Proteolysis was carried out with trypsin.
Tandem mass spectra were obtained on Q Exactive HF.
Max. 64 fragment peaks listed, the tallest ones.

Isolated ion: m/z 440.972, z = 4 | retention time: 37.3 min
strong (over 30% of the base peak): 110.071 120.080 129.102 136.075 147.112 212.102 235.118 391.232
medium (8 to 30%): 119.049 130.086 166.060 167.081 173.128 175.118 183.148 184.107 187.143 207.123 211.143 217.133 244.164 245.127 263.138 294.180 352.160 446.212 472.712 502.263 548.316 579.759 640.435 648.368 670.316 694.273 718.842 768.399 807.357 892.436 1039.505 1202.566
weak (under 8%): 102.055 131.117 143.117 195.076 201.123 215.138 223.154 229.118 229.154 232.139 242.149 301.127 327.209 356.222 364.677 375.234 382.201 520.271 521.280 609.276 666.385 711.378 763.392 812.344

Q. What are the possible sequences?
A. IPNPHYFEDKEPFK
How sure: 99%
Close rivals: none close

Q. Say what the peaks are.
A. 147.112 y1; 294.180 y2; 391.232 y3; 520.271 y4; 648.368 y5; 763.392 y6; 382.201 y6^2; 892.436 y7; 1039.505 y8; 1202.566 y9; 670.316 y10^2; 718.842 y11^2; 211.143 b2; 129.102 y1-H2O; 130.086 y1-NH3; 502.263 y4-H2O; 183.148 a2; 184.107 internal PN-CO; 207.123 internal PH-CO; 212.102 internal PN; 217.133 internal PF-CO; 235.118 internal PH; 245.127 internal PF; 301.127 internal HY; 446.212 internal PNPH; 609.276 internal PNPHY; 102.055 imm E; 110.071 imm H; 120.080 imm F; 136.075 imm Y

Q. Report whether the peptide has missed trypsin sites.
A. 1 in total, after K10.